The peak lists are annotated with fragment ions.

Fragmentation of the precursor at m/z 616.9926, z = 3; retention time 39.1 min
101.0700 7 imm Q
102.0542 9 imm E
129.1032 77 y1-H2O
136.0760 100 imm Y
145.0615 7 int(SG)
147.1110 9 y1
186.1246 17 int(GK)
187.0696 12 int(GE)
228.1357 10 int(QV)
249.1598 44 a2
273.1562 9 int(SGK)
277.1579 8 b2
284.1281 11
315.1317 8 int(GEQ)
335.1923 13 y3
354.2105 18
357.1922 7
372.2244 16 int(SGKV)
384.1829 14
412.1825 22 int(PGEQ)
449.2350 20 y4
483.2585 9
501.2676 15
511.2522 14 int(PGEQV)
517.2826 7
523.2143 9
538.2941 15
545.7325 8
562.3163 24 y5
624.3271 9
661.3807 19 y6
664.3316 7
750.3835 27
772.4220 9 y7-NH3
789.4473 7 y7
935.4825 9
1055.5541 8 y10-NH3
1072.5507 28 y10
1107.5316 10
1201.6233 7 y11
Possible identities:
1. LYSGKVEPGEQVLNSTK (prob. 0.99)
Precursor mass error: -3.7 ppm | Cleavages seen: 9 of 16 | From protein: Elongation factor G (fusA, Q8NT19) | Organism: Corynebacterium glutamicum | Measured neutral mass: 1847.956 Da

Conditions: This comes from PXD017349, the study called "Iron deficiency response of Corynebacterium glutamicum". Material from Corynebacterium glutamicum ATCC 13032 was analysed. Recorded for this sample: strain: ATCC 13032; genotype: wild type; material: cells; medium: glucose minimal medium; time: late exponential phase; treatment: regular iron; dose: 36 µM iron. The proteins were cleaved with trypsin. Instrument = TripleTOF 6600.